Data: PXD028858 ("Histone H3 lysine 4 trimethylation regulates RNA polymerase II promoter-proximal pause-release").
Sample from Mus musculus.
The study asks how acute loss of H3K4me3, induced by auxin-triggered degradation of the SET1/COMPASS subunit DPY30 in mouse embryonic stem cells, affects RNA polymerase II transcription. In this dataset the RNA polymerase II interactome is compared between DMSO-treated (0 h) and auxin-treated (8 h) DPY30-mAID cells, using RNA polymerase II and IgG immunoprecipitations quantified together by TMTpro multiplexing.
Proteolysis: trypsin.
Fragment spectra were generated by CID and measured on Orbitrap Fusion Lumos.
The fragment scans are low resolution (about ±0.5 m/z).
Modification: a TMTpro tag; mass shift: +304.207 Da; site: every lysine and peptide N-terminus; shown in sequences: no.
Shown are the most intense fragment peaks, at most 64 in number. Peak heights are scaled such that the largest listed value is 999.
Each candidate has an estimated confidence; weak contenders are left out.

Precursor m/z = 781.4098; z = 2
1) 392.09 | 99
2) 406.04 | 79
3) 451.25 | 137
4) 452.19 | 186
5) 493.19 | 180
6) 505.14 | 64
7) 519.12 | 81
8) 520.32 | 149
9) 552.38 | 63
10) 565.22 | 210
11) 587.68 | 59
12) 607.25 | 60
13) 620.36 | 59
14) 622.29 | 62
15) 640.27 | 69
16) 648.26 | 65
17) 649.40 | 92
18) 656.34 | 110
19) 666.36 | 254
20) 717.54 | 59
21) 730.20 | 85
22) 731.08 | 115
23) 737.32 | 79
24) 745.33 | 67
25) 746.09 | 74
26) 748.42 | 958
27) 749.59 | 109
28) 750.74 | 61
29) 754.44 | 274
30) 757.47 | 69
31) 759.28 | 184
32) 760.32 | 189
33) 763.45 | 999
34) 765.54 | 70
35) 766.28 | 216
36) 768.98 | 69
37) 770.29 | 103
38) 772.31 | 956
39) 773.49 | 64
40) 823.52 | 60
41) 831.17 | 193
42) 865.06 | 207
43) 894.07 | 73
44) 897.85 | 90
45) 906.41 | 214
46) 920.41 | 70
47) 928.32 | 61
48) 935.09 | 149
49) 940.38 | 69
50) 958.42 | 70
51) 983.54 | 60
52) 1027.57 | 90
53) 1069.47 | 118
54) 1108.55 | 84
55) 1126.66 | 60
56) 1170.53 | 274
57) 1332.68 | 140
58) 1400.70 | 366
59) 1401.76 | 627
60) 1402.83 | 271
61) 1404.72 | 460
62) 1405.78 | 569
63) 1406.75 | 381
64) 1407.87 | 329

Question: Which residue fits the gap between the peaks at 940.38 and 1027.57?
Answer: The two peaks differ by 87.19; this matches serine (S), residue mass 87.03.

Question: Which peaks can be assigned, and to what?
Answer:
  392.09 b1
  493.19 b2
  622.29 y6
  656.34 b3
  717.54 y7-H2O
  770.29 b5
  772.31 precursor-H2O 2+
  906.41 y10
  940.38 b7
  1027.57 b8
  1069.47 y11
  1108.55 b9-H2O
  1126.66 b9
  1170.53 y12

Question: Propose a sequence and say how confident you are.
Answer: STYGGGLSVSSSR
How sure: near certain

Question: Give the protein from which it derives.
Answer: Keratin, type I cytoskeletal 14 (KRT14, P02533, Homo sapiens), residues 44 to 56.

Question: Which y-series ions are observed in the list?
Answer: y6, y10, y11 and y12.